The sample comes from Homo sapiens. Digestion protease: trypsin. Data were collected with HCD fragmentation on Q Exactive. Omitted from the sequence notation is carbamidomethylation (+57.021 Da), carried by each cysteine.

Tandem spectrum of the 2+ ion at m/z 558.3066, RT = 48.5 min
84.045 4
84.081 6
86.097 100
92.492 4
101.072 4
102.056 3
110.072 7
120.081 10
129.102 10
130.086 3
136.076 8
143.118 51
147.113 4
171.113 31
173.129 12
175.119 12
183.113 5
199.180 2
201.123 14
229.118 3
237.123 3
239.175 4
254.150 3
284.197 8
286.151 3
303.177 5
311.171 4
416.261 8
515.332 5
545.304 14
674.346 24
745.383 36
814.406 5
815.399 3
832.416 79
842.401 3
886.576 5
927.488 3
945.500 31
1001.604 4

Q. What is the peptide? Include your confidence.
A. GILSAEELQR
Conf.: secure

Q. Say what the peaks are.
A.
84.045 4 imm. E-H2O
84.081 6 ?
86.097 100 imm. L/I
92.492 4 ?
101.072 4 imm. Q
102.056 3 imm. E
110.072 7 ?
120.081 10 ?
129.102 10 ?
130.086 3 ?
136.076 8 ?
143.118 51 a2
147.113 4 ?
171.113 31 b2
173.129 12 int. LS-CO
175.119 12 y1
183.113 5 int. LS-H2O
199.180 2 ?
201.123 14 int. LS
229.118 3 ?
237.123 3 ?
239.175 4 ?
254.150 3 ?
284.197 8 b3
286.151 3 y2-NH3
303.177 5 y2
311.171 4 ?
416.261 8 y3
515.332 5 ?
545.304 14 y4
674.346 24 y5
745.383 36 y6
814.406 5 y7-H2O
815.399 3 ?
832.416 79 y7
842.401 3 ?
886.576 5 ?
927.488 3 y8-H2O
945.500 31 y8
1001.604 4 ?

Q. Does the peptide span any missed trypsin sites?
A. No missed sites.